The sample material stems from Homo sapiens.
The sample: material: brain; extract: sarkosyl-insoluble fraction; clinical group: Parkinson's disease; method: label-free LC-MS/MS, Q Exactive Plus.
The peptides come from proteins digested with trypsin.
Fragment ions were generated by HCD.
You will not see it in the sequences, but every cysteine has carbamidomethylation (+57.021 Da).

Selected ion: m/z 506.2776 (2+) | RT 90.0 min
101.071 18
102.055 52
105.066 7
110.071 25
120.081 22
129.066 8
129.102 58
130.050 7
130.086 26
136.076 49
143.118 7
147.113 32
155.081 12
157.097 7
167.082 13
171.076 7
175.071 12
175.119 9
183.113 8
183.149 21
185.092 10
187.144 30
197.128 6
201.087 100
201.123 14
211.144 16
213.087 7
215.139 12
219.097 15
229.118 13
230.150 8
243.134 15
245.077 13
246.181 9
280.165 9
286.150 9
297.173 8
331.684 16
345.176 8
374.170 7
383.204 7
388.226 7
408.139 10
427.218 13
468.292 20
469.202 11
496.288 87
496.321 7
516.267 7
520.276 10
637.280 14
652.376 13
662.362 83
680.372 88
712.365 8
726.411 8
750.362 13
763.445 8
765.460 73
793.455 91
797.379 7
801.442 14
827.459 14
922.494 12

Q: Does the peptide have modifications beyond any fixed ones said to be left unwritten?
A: Nope.

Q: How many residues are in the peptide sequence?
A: The peptide is 9 residues long.

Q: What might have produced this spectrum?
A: REPLPSLEA
Probability correct: 98%

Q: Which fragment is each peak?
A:
102.055,E immonium
201.087,y2-H2O
219.097,y2
286.150,b2
297.173,b5²⁺
331.684,b6-H2O²⁺
383.204,b3
388.226,b7-H2O²⁺
427.218,internal PSLE
468.292,a4
496.288,b4
516.267,y5
652.376,a6
662.362,b6-H2O
680.372,b6
765.460,a7
793.455,b7
922.494,b8

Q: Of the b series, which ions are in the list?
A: b2, b3, b4, b5, b6, b7 and b8.

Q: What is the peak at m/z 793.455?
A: Identity of m/z 793.455: b7 - the first 7 residues (REPLPSL), charge 1+.